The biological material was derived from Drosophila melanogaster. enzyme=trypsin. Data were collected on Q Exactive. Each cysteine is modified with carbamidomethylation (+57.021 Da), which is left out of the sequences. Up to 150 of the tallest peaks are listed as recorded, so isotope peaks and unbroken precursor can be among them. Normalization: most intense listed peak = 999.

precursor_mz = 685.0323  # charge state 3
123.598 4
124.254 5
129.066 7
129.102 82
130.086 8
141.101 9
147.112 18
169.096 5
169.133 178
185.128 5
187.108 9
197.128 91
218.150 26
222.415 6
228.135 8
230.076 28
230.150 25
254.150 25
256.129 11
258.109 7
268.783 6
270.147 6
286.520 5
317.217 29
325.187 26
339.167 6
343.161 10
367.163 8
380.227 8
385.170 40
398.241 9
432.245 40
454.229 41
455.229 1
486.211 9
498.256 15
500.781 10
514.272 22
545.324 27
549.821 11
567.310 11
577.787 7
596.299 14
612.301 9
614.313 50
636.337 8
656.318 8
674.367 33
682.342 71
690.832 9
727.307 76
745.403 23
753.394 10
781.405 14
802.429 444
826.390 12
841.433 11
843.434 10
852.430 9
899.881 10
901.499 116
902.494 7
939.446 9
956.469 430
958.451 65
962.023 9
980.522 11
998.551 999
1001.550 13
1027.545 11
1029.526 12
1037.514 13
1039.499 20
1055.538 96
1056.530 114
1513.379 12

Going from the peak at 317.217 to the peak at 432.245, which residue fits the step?
The separation is 115.028, consistent with aspartate (D) at residue mass 115.027.

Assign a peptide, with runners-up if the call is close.
KTPASEINDVPVGAEIDVAK
How sure: confident
Close rivals: none

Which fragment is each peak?
129.066 → internal GA
129.102 → y1-H2O+
130.086 → y1-NH3+
141.101 → internal PA-CO
147.112 → y1+
169.096 → internal PA
169.133 → internal VP-CO
197.128 → internal VP
218.150 → y2+
228.135 → internal IN
230.076 → internal ND
230.150 → b2+
254.150 → internal PVG
256.129 → internal PAS
258.109 → internal GAE
317.217 → y3+
325.187 → internal PVGA
343.161 → internal IND
380.227 → b4-H2O+
385.170 → internal PASE
398.241 → b4+
432.245 → y4+
454.229 → internal PVGAE
455.229 → internal PVGAE 13C
498.256 → internal PASEI
545.324 → y5+
567.310 → internal PVGAEI
596.299 → b6-H2O+
612.301 → internal PASEIN
614.313 → b6+
674.367 → y6+
745.403 → y7+
802.429 → y8+
841.433 → b8+
901.499 → y9+
939.446 → b9-NH3+
956.469 → b9+
998.551 → y10+
1027.545 → a10+
1037.514 → b10-H2O+
1055.538 → b10+